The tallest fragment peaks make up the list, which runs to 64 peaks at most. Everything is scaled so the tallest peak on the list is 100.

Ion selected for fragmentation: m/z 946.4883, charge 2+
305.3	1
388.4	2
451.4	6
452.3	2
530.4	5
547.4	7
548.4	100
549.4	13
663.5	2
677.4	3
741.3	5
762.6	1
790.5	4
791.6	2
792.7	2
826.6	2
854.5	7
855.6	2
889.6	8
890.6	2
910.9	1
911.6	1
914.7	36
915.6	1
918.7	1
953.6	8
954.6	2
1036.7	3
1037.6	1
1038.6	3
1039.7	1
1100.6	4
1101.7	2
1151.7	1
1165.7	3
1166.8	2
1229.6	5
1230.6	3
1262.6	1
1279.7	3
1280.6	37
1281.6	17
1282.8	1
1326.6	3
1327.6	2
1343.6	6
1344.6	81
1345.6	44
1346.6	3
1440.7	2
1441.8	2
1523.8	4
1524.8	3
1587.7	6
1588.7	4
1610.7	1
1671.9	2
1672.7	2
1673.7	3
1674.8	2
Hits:
- (+304.21)-M(+15.99)C(+57.02)EIVFEDPK(+304.21)	0.99
Mods: an iTRAQ 8-plex tag on the N-terminus, oxidation on M1, carbamidomethylation on C2 and an iTRAQ 8-plex tag on K10
Molecular formula: C69[13C]14H134N18[15N]2O25S2
Calculated monoisotopic mass: 1890.9681 Da
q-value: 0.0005
Neutral mass: 1890.962 Da
Peak labels:
ion	m/z
y2	548.4
b8	1344.6
b8+i	1345.6
y8	1280.6
y8+i	1281.6
y2+i	549.4
b5	953.6
b4	854.5
y1	451.4
y2-18	530.4
b7	1229.6
b3	741.3
b6	1100.6
y6	1038.6
b7+i	1230.6
b8-18	1326.6
b1	452.3
b5+i	954.6
b6+i	1101.7
b4+i	855.6
b8-18+i	1327.6
y6+i	1039.7

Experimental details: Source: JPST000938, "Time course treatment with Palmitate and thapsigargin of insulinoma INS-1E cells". Organism(s): Rattus rattus. Sample details: material: INS-1E insulinoma cells; strain: INS-1E. Enzyme used for proteolysis: trypsin. Note that the data were acquired on LTQ Orbitrap Velos with CID fragmentation. Low-resolution MS/MS; allow 0.5 m/z on fragment masses.